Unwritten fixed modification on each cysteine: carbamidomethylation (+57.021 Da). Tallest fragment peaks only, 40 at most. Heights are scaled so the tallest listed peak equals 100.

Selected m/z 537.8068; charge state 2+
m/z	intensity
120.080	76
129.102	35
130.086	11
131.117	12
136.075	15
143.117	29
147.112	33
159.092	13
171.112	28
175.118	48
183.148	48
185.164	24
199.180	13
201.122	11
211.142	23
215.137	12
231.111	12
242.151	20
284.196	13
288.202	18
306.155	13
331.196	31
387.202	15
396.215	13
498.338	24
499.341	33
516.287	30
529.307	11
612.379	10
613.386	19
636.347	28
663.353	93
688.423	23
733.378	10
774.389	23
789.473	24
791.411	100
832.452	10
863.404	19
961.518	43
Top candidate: LGIQFNNIR (99%)
Mods: none
Formula: C48H79N15O13
Precursor mass error: +0.8 ppm
Intensity explained: 49%
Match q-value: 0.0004
Taxon: Caenorhabditis elegans
Order not shown by the fragments: none
Peak identities:
120.080  immonium F
143.117  a2
171.112  b2
175.118  y1
242.151  internal IQ
284.196  b3
288.202  y2
516.287  y4
663.353  y5
774.389  y6-NH3
791.411  y6
961.518  y8

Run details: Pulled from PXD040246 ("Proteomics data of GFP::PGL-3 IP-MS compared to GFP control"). Sample: Caenorhabditis elegans. Recorded for this sample: material: embryos; treatment: heat stress (26 °C); extract: GFP-Trap immunoprecipitation. Proteins were subjected to digestion with trypsin. For these measurements the instrument was Orbitrap Exploris 480 and fragmentation was done by HCD.